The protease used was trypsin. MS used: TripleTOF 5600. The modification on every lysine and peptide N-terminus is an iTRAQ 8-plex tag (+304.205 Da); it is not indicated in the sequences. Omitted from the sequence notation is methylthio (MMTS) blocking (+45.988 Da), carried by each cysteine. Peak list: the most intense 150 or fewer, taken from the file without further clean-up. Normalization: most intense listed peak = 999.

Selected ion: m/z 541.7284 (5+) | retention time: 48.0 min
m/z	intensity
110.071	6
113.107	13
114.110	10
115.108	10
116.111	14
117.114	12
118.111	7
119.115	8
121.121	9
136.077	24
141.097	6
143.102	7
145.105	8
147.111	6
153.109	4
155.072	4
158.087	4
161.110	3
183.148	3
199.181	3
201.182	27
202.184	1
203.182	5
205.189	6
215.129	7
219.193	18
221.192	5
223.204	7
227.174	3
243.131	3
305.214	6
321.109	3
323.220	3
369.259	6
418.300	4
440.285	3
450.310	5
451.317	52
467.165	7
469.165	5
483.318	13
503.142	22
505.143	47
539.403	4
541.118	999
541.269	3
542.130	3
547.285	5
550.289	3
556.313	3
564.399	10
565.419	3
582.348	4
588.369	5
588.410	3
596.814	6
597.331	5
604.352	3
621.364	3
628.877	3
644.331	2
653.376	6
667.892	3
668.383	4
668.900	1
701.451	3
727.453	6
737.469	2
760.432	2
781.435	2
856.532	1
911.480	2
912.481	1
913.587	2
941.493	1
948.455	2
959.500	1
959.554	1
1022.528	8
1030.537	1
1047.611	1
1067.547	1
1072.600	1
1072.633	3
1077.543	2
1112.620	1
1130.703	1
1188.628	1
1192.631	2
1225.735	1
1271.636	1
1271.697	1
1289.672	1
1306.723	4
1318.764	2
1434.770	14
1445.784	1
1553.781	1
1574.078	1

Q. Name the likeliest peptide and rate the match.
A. KLDAGNQLALIEELHK (confidence 0.99)

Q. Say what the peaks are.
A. imm H = 110.071 | reporter = 113.107 | reporter = 114.110 | reporter = 115.108 | reporter = 116.111 | reporter = 117.114 | reporter = 118.111 | reporter = 119.115 | reporter = 121.121 | tag ion = 305.214 | b1²⁺ = 369.259 | y1 = 451.317 | b3²⁺ = 483.318 | y2 = 588.369 | b6²⁺ = 604.352 | y8²⁺ = 628.877 | b7²⁺ = 668.383 | y3 = 701.451 | y5 = 959.554 | y6 = 1072.633 | b7-NH3 = 1318.764

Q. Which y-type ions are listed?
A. y1, y2, y3, y5, y6 and y8.

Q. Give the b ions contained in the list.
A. b1, b3, b6 and b7.

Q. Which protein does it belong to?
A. Stalled ribosome sensor GCN1 (GCN1, Q92616), residues 2222 to 2237.

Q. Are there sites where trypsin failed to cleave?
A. Number missed: 1, directly after K1.